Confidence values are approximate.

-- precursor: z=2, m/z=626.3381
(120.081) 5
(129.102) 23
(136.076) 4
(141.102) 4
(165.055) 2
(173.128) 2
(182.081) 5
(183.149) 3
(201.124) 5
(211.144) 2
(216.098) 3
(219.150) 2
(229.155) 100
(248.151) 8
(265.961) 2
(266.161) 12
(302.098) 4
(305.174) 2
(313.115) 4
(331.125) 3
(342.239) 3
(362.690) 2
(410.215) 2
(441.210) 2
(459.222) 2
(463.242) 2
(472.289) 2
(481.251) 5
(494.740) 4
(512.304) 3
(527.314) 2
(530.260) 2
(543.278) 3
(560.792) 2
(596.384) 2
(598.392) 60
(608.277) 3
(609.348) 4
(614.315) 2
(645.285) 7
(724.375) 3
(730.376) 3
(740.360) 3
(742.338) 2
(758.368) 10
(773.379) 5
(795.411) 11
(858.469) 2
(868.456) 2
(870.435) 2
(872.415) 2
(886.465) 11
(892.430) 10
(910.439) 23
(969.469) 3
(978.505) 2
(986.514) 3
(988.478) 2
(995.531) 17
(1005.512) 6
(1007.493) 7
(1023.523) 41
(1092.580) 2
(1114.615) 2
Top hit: HKGSAKDADLPL - 0.99
Mods: none; Elemental formula: C54H90N16O18; Calculated mass: 1250.6619 Da; Matched intensity: 55%; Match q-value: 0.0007
Fragment assignments: y2 (229.155) | y3 (342.239) | y10 (986.514) | y11 (1114.615) | b2 (266.161) | b4 (410.215) | b5 (481.251) | b6 (609.348) | b6(2+) (305.174) | b7 (724.375) | b7(2+) (362.690) | b8 (795.411) | b9 (910.439) | b10 (1023.523) | b11(2+) (560.792) | y2-H2O (211.144) | b2-H2O (248.151) | b5-H2O (463.242) | b9-H2O (892.430) | b10-H2O (1005.512) | a10 (995.531) | internal GSA (216.098) | internal DAD (302.098)

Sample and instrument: The sample was obtained from Caenorhabditis elegans. Experimental condition: strain: syp-4::ha(ie29); gfp::cosa-1(meIs8); genotype: HA-tagged SYP-4, GFP-tagged COSA-1; material: meiotic nuclei from germline; time: young adult (48 hours after L1); medium: peptone-enriched nematode growth medium with E. coli OP50; treatment: bait: anti-HA antibody (SYP-4::HA); extract: anti-HA immunoprecipitation, in-gel digestion. Cleavage enzyme: chymotrypsin.